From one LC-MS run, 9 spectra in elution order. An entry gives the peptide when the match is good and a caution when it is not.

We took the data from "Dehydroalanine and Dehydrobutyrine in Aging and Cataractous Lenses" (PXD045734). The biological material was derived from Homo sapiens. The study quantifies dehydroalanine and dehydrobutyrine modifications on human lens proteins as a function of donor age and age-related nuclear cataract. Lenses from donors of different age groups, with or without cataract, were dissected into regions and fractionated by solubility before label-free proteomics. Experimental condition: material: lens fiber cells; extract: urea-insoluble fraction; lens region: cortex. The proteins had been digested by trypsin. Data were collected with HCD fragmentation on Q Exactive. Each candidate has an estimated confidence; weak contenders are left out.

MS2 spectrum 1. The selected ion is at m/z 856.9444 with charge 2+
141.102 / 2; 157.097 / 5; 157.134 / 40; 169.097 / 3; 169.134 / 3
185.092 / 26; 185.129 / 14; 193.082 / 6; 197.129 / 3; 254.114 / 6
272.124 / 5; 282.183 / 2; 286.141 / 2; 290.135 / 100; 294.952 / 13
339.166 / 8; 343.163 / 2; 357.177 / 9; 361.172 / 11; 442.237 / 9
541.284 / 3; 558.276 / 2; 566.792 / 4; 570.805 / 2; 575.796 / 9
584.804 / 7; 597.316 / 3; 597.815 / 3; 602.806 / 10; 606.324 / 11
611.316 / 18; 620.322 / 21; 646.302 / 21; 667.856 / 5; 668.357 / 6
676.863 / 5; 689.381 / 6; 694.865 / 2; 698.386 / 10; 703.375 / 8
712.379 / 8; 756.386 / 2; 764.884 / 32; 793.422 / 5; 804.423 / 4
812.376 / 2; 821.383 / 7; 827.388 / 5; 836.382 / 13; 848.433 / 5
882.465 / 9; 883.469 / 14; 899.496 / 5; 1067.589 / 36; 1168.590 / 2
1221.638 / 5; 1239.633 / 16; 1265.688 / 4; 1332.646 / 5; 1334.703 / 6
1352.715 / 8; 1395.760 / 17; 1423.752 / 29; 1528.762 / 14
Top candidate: AIPVSREEK[+57.0215]PTSAPSS
ID confidence: 0.70
Precursor neutral mass: 1711.874 Da
Peak identities: 141.102 -> internal AP-CO | 157.097 -> internal PS-CO | 157.134 -> a2 | 169.097 -> internal AP | 169.134 -> internal PV-CO | 185.092 -> internal PS | 185.129 -> b2 | 193.082 -> y2 | 197.129 -> internal PV | 272.124 -> y3-H2O | 282.183 -> b3 | 286.141 -> internal PTS | 290.135 -> y3 | 343.163 -> y4-H2O | 357.177 -> internal PTSA | 361.172 -> y4 | 646.302 -> y7 | 667.856 -> b12-H2O++ | 668.357 -> b12-NH3++ | 676.863 -> b12++ | 703.375 -> b13-H2O++ | 712.379 -> b13++ | 764.884 -> y14++ | 804.423 -> b15++ | 848.433 -> precursor-NH3++ | 882.465 -> b8 | 1067.589 -> b9 | 1265.688 -> b11 | 1332.646 -> y12 | 1334.703 -> b12-H2O | 1352.715 -> b12 | 1395.760 -> a13 | 1423.752 -> b13 | 1528.762 -> y14

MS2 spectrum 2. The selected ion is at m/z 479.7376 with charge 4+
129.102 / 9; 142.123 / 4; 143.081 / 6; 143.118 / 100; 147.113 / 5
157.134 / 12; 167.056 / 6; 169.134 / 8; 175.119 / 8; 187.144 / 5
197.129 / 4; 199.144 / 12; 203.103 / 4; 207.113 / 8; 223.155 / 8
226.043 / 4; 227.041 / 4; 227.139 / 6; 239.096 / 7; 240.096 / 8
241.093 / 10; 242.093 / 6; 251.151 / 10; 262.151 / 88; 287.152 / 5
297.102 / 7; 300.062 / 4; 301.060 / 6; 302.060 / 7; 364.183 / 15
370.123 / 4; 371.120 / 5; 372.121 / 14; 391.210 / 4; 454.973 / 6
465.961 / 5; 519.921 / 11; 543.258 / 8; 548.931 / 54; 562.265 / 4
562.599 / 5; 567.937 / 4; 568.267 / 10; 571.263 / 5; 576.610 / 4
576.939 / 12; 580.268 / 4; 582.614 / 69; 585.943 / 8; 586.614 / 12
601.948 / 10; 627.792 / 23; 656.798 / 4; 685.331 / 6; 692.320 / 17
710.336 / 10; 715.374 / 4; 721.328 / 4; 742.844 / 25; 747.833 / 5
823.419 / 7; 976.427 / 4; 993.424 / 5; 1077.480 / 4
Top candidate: LTSFRPAAC[+57.0215]ANH[+57.0215]RDSR
ID confidence: 0.15
Could also be: [+57.0215]-LTSFRPAAC[+57.0215]ANHRDSR (0.15); LTSFRPAAC[+57.0215]ANHRD[+57.0215]SR (0.05)
Too few site-determining ions to place the modification firmly.
Precursor neutral mass: 1914.921 Da
Peak identities (best match): 175.119 -> y1 | 187.144 -> a2 | 197.129 -> b2-H2O | 262.151 -> y2 | 364.183 -> y5++ | 567.937 -> y14+++ | 710.336 -> y5-NH3

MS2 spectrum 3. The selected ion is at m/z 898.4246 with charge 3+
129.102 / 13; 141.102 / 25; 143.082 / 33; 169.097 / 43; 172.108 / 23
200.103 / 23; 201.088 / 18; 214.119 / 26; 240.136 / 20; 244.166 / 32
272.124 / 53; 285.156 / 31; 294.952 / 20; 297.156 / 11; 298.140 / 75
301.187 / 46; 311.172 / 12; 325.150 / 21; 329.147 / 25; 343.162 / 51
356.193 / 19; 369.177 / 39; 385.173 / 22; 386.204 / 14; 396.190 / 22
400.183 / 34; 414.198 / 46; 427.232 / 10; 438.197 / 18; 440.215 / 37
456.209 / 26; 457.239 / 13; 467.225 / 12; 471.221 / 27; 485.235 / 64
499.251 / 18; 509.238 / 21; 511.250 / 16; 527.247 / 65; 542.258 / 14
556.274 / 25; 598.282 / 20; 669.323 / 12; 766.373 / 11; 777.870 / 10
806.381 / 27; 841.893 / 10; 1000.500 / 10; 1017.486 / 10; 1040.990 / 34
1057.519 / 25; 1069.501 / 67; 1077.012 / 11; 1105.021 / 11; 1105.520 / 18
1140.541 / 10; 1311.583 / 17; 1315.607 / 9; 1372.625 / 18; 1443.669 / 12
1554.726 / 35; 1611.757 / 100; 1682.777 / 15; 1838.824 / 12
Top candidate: AAEAAAAPAESAAPAAGEEPSKEEGE[+57.0215]PK
ID confidence: 0.10
Could also be: AAEAAAAPAESAAPAAGEEPSKEE[+57.0215]GEPK (0.10); AAEAAAAPAESAAPAAGEEPSK[+57.0215]EEGEPK (0.05)
Too few site-determining ions to place the modification firmly.
Precursor neutral mass: 2692.252 Da
Peak identities (best match): 129.102 -> y1-H2O | 141.102 -> internal AP-CO | 143.082 -> b2 | 169.097 -> internal AP | 200.103 -> internal AAG | 201.088 -> internal AE | 214.119 -> internal AAA | 240.136 -> internal AAP | 244.166 -> y2 | 272.124 -> b3 | 285.156 -> internal AAAA | 297.156 -> internal PAAG | 298.140 -> internal PAE | 311.172 -> internal AAAP | 325.150 -> b4-H2O | 329.147 -> internal AAGE | 343.162 -> b4 | 369.177 -> internal APAE | 385.173 -> internal PAES | 386.204 -> a5 | 396.190 -> b5-H2O | 414.198 -> b5 | 456.209 -> internal PAESA | 457.239 -> a6 | 467.225 -> b6-H2O | 485.235 -> b6 | 527.247 -> internal PAESAA | 556.274 -> b7 | 598.282 -> y5-H2O | 806.381 -> y15++ | 841.893 -> y16++ | 1057.519 -> y9 | 1069.501 -> y21++ | 1105.021 -> y22++ | 1105.520 -> y22++ iso1 | 1140.541 -> y23++ | 1315.607 -> y11 | 1372.625 -> y12 | 1443.669 -> y13 | 1611.757 -> y15 | 1682.777 -> y16

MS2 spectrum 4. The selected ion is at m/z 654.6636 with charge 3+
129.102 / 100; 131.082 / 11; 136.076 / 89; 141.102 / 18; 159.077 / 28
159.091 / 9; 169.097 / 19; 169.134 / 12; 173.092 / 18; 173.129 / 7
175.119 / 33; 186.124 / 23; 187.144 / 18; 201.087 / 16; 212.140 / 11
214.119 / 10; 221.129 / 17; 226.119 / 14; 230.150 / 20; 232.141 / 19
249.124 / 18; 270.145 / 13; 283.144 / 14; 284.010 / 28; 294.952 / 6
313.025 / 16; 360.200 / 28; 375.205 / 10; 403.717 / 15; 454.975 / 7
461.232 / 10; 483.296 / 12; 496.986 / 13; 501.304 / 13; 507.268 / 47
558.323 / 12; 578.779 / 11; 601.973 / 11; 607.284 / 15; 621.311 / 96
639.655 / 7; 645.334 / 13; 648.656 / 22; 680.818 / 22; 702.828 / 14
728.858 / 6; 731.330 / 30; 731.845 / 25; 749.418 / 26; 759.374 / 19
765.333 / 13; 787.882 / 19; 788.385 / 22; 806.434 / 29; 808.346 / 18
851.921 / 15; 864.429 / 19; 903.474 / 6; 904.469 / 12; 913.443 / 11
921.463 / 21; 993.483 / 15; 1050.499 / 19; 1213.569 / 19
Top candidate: no reliable match
Precursor neutral mass: 1960.969 Da

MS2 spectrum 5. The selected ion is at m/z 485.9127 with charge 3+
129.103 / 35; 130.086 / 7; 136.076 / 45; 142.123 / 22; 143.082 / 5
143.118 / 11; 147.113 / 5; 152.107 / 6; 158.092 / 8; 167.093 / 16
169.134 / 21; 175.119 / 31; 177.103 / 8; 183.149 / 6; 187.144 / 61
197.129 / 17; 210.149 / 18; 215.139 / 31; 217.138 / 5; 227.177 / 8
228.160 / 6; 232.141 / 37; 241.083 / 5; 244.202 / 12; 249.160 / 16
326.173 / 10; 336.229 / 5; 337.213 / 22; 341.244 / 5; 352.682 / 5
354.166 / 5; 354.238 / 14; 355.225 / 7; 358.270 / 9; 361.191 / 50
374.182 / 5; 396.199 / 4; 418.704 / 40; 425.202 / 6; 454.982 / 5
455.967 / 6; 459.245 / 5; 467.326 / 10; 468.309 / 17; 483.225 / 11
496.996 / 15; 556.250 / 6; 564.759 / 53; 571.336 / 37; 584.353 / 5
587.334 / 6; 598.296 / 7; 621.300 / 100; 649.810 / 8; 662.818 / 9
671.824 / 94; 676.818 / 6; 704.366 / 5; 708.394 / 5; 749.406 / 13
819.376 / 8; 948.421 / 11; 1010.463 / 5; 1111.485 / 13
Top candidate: ITLYEDRGFQ[+0.9840]GR
ID confidence: 0.90
Mods: deamidation on Q10
Molecular formula: C64H98N18O21
Monoisotopic mass: 1454.7154 Da
From protein: Gamma-crystallin D (CRYGD, P07320)
Precursor neutral mass: 1454.716 Da
Peak identities: 136.076 -> Y immonium | 158.092 -> y1-NH3 | 175.119 -> y1 | 187.144 -> a2 | 197.129 -> b2-H2O | 215.139 -> b2 | 232.141 -> y2 | 352.682 -> y6-NH3++ | 361.191 -> y6++ | 418.704 -> y7++ | 483.225 -> y8++ | 556.250 -> y9-NH3++ | 564.759 -> y9++ | 621.300 -> y10++ | 662.818 -> y11-H2O++ | 671.824 -> y11++ | 819.376 -> y7-NH3 | 948.421 -> y8-NH3 | 1111.485 -> y9-NH3

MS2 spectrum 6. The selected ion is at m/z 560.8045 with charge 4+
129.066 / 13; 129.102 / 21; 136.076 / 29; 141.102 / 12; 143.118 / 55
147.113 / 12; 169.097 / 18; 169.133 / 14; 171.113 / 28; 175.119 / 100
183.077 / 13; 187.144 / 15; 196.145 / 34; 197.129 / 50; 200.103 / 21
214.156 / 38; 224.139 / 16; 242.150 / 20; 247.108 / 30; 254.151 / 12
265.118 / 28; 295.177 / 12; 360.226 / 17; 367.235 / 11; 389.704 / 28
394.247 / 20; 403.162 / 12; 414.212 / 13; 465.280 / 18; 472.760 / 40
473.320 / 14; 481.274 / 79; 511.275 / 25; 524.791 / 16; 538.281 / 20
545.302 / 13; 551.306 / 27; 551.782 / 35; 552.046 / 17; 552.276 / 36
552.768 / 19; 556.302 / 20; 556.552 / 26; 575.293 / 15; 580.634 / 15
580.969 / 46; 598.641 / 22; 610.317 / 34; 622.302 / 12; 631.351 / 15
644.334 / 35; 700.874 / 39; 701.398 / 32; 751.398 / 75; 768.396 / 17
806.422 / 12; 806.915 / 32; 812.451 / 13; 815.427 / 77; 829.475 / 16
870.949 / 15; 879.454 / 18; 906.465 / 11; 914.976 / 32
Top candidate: QLAVAQQTLK[+57.0215]NELDRYHR
ID confidence: 0.55
Could also be: QLAVAQQTLKNELDRYH[+57.0215]R (0.05); QLAVAQQTLKNELD[+57.0215]RYHR (0.05); QLAVAQQTLKNE[+57.0215]LDRYHR (0.05)
Too few site-determining ions to place the modification firmly.
Precursor neutral mass: 2239.189 Da
Peak identities (best match): 136.076 -> Y immonium | 143.118 -> internal AV-CO | 171.113 -> internal AV | 175.119 -> y1 | 200.103 -> internal AQ | 214.156 -> a2 | 224.139 -> b2-H2O | 242.150 -> b2 | 295.177 -> b3-H2O | 394.247 -> b4-H2O | 465.280 -> b5-H2O | 556.302 -> precursor-H2O++++ | 556.552 -> precursor-NH3++++ | 610.317 -> y14+++ | 644.334 -> y9++ | 700.874 -> y10++ | 751.398 -> y11++ | 806.422 -> y12-H2O++ | 806.915 -> y12-NH3++ | 815.427 -> y12++ | 870.949 -> y13-NH3++ | 879.454 -> y13++ | 906.465 -> y14-NH3++ | 914.976 -> y14++

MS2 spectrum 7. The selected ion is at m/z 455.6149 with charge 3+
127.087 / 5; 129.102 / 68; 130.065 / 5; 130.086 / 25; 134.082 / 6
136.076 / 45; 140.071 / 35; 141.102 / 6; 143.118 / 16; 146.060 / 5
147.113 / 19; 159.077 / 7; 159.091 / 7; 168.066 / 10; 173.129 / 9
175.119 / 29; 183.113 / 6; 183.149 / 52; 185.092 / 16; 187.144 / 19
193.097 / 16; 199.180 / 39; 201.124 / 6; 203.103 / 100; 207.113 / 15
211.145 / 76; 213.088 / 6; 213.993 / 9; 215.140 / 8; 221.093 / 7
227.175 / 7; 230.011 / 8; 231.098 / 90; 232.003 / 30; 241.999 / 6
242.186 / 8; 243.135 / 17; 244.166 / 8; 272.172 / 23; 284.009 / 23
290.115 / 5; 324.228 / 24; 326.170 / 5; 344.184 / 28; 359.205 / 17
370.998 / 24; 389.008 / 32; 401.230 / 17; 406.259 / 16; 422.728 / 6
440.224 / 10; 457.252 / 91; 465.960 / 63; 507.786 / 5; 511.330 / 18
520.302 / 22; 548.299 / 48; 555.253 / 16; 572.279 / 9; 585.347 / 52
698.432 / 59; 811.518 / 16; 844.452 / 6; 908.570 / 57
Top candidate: TELLPLIKPQGR
ID confidence: 0.99
Mods: none
Molecular formula: C62H109N17O17
Monoisotopic mass: 1363.8187 Da
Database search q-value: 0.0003
From protein: Carbonyl reductase [NADPH] 1 (CBR1, P16152)
Precursor neutral mass: 1363.823 Da
Peak identities: 175.119 -> y1 | 203.103 -> a2 | 213.088 -> b2-H2O | 231.098 -> b2 | 324.228 -> internal LLP | 326.170 -> b3-H2O | 344.184 -> b3 | 406.259 -> y7++ | 440.224 -> y4-NH3 | 457.252 -> y4 | 511.330 -> y9++ | 585.347 -> y5 | 698.432 -> y6 | 811.518 -> y7

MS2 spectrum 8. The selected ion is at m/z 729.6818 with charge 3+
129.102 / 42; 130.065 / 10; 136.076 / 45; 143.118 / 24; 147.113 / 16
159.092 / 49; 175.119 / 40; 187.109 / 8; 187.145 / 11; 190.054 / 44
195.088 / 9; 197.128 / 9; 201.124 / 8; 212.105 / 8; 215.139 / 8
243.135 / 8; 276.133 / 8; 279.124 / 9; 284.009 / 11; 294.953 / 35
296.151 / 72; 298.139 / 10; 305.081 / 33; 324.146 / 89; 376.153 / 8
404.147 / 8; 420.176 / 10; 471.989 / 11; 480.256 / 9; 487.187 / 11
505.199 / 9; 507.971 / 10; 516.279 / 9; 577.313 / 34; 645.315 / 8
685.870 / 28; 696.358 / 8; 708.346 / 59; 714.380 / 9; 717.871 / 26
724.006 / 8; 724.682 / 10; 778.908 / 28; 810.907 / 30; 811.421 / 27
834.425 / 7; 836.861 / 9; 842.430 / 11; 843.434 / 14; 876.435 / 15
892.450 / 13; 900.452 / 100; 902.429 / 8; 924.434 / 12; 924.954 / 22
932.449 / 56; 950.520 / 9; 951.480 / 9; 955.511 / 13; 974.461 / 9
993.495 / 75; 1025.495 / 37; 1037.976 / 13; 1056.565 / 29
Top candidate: HWNEWGAFQPQM[+15.9949]QSLRR
ID confidence: 0.35
Precursor neutral mass: 2186.024 Da
Peak identities: 159.092 -> W immonium | 175.119 -> y1 | 276.133 -> internal GAF | 296.151 -> a2 | 324.146 -> b2 | 420.176 -> b3-H2O | 516.279 -> y8++ | 645.315 -> y10-NH3++ | 685.870 -> y12-CH4SO++ | 708.346 -> precursor-CH4SO+++ | 717.871 -> y12++ | 724.006 -> precursor-NH3+++ | 778.908 -> y13-CH4SO++ | 810.907 -> y13++ | 900.452 -> y15-CH4SO++ | 932.449 -> y15++ | 993.495 -> y16-CH4SO++ | 1025.495 -> y16++

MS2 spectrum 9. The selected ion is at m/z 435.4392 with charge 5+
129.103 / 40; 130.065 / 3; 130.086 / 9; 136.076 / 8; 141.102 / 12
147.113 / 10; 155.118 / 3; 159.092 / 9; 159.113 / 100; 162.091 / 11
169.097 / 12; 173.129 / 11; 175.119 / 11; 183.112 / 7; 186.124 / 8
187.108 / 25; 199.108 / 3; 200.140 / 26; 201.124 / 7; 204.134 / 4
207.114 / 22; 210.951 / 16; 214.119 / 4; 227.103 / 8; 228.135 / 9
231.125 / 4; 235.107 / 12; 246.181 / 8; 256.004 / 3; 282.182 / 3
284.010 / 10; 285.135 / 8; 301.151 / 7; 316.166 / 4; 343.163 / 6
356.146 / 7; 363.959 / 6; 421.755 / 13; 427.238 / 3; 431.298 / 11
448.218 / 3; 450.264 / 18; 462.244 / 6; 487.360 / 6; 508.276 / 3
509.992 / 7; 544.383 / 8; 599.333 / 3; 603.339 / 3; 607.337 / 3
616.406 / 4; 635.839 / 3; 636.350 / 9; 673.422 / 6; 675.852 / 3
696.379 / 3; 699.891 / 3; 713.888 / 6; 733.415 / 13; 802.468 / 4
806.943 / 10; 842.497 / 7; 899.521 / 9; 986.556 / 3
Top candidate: FSVNLDVKHFSPEELK[+57.0215]VK
ID confidence: 0.70
Precursor neutral mass: 2172.160 Da
Peak identities: 129.103 -> y1-H2O | 130.086 -> y1-NH3 | 147.113 -> y1 | 207.114 -> a2 | 235.107 -> b2 | 246.181 -> y2 | 301.151 -> internal SVN | 316.166 -> b3-H2O | 343.163 -> internal NLD | 356.146 -> internal PEE | 431.298 -> y3 | 448.218 -> b4 | 450.264 -> y7++ | 544.383 -> y4 | 635.839 -> y10++ | 673.422 -> y5 | 699.891 -> y11++ | 802.468 -> y6 | 806.943 -> y13++ | 899.521 -> y7 | 986.556 -> y8